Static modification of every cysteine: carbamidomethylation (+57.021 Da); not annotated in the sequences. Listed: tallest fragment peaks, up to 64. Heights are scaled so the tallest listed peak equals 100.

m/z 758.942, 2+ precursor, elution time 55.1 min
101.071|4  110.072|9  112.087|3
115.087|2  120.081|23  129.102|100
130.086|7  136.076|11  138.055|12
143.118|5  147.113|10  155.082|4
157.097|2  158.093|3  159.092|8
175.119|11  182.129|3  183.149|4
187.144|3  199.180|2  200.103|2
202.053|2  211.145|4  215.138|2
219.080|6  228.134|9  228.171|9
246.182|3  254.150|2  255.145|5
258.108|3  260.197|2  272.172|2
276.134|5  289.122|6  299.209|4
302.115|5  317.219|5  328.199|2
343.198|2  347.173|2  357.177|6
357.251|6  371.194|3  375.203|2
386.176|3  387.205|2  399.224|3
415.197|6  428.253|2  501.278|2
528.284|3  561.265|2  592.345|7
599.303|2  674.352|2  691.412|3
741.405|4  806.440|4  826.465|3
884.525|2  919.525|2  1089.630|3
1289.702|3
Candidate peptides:
#1 VKAEGLLDVFQAVK	99%
Mods: none
Formula: C70H117N17O20
Backbone bonds with an ion: 10 of 13
Protein match: Receptor-type tyrosine-protein phosphatase epsilon (PTPRE, P23469)
Protein positions: 650-663
Precursor neutral mass: 1515.869 Da
Assigned peaks:
101.071|4[immonium Q]  110.072|9[?]  112.087|3[?]
115.087|2[?]  120.081|23[immonium F]  129.102|100[y1-H2O]
130.086|7[y1-NH3]  136.076|11[?]  138.055|12[?]
143.118|5[?]  147.113|10[y1]  155.082|4[?]
157.097|2[?]  158.093|3[?]  159.092|8[?]
175.119|11[?]  182.129|3[?]  183.149|4[?]
187.144|3[?]  199.180|2[?]  200.103|2[?]
202.053|2[?]  211.145|4[b2-NH3]  215.138|2[?]
219.080|6[?]  228.134|9[?]  228.171|9[b2]
246.182|3[y2]  254.150|2[?]  255.145|5[?]
258.108|3[internal AEG]  260.197|2[?]  272.172|2[?]
276.134|5[?]  289.122|6[?]  299.209|4[b3]
302.115|5[?]  317.219|5[y3]  328.199|2[?]
343.198|2[?]  347.173|2[internal FQA]  357.177|6[?]
357.251|6[?]  371.194|3[internal AEGL]  375.203|2[internal VFQ]
386.176|3[?]  387.205|2[?]  399.224|3[internal GLLD]
415.197|6[?]  428.253|2[b4]  501.278|2[?]
528.284|3[?]  561.265|2[?]  592.345|7[y5]
599.303|2[?]  674.352|2[?]  691.412|3[y6]
741.405|4[?]  806.440|4[y7]  826.465|3[b8]
884.525|2[?]  919.525|2[y8]  1089.630|3[y10]
1289.702|3[y12]

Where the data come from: The sample derives from Homo sapiens. Experimental condition: clinical group: histologically normal; time: adult; material: natural killer cells; extract: basic reversed-phase peptide fractionation; method: basic reversed-phase fractionation, LTQ Orbitrap Velos; fraction: 08. Digestion was done with trypsin. Peptides were fragmented with HCD.